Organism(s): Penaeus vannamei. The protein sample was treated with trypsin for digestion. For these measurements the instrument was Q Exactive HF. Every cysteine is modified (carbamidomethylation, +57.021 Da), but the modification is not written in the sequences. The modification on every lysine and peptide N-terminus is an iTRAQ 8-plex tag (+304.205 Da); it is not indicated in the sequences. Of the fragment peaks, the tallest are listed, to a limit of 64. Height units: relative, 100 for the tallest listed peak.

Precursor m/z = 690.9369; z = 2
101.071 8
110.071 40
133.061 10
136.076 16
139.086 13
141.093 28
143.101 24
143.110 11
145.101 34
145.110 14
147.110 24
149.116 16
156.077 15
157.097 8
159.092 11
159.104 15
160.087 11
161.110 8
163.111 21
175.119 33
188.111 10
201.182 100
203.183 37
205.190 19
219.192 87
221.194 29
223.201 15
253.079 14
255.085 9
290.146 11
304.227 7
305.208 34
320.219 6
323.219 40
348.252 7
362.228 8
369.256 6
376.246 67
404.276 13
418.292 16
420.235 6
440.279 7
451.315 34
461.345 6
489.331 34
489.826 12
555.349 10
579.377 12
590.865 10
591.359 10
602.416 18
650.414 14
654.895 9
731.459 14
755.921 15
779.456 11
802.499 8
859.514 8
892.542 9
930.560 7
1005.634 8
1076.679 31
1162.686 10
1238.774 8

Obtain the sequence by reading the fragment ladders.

The uncharged mass of the precursor at m/z 690.9369 (2+) is 1379.859 Da.

Here is the y series, read from the C-terminus and starting from water plus a proton (19.018):
y1 451.315: +432.297 = K(+304.21)
y(n) 579.377: +128.062 = perhaps Q, or A + G (order unknown)
y(n) 650.414: +71.037 = A
y(n) 779.456: +129.042 = E
y(n) 892.542: +113.086 = L/I
y(n) 1005.634: +113.092 = L/I
Subtracting the last y ion from MH+: 375.23 = A with the terminal +304.21

b series (read from the N-terminus; start 1.007, a proton):
b1 376.246: +375.239 = A with the terminal +304.21
b2 489.331: +113.085 = L/I
b3 602.416: +113.085 = L/I
b4 731.459: +129.043 = E
b5 802.499: +71.040 = A
b6 859.514: +57.015 = G
b7 930.560: +71.046 = A
Remaining mass between the last b ion and MH+ - H2O: 432.30 = K(+304.21)

Matched peptide: ALLEAGAK. Calculated mass: 1379.860 Da. The steps do not tell L from I, so the letters chosen there are not shown by the ladders.

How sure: secure
Fragment ions:
a1 348.252
b1 376.246
y1 451.315
a2 461.345
b2 489.331
y3 579.377
b3 602.416
y4 650.414
b4 731.459
y5 779.456
b5 802.499
b6 859.514
y6 892.542
b7 930.560
y7 1005.634